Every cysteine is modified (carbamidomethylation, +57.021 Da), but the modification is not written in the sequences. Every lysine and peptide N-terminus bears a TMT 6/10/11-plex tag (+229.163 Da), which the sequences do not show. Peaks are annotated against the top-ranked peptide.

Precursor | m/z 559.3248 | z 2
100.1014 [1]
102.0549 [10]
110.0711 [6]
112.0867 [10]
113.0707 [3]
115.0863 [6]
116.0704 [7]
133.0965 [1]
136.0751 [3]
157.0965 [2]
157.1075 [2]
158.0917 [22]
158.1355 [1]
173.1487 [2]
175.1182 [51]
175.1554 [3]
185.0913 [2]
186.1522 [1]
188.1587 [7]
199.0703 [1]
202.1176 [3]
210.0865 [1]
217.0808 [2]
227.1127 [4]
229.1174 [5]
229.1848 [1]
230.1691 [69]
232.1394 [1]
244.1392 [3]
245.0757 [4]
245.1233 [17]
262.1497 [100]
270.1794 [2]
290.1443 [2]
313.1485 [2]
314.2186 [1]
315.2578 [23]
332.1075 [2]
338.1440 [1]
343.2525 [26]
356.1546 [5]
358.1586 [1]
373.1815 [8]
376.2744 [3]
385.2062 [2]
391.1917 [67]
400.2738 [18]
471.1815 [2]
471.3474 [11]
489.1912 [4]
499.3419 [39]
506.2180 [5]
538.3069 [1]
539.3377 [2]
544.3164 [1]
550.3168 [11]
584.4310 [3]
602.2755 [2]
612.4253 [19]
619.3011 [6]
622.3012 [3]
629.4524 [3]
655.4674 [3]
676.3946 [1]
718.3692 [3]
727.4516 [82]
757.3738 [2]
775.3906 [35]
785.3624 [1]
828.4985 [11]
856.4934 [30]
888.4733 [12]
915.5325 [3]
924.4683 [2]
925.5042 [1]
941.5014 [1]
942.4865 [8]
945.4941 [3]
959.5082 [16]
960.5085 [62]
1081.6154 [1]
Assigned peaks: 102.0549: immonium E; 112.0867: immonium R-NH3; 157.0965: GV internal; 157.1075: y1-H2O; 158.0917: y1-NH3; 175.1182: y1; 199.0703: ES-H2O internal; 217.0808: ES internal; 229.1174: LD internal; 230.1691: whole tag; 244.1392: y2-H2O; 245.0757: DE internal; 245.1233: y2-NH3; 262.1497: y2; 270.1794: GVL internal; 315.2578: a1; 332.1075: DES internal; 343.2525: b1; 358.1586: LDE internal; 373.1815: y3-H2O; 385.2062: GVLD internal; 391.1917: y3; 400.2738: b2; 471.3474: a3; 489.1912: y4-NH3; 499.3419: b3; 506.2180: y4; 550.3168: precursor-H2O 2+; 584.4310: a4; 602.2755: y5-NH3; 612.4253: b4; 619.3011: y5; 718.3692: y6; 727.4516: b5; 757.3738: y7-H2O; 775.3906: y7; 828.4985: a6; 856.4934: b6
Rank 1: IGVLDESR
Assignment confidence: high, 99%
Modifications: only the fixed ones
Elemental formula: C45[13C]4H85N12[15N]O16
Observed mass: 1116.635 Da
Order not fixed by the main ion series: none

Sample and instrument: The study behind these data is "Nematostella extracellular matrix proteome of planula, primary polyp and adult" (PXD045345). Sample: Nematostella vectensis. The study defines the extracellular matrix proteome (matrisome) of the sea anemone Nematostella vectensis and how it changes across life stages. Decellularized mesoglea from planula larvae (3 dpf), primary polyps (10 dpf) and adults was analysed in biological triplicates by TMT9plex quantitative proteomics with high pH fractionation. Experimental condition: material: decellularized mesoglea (extracellular matrix). The digest was prepared with trypsin. Data acquired on Q Exactive.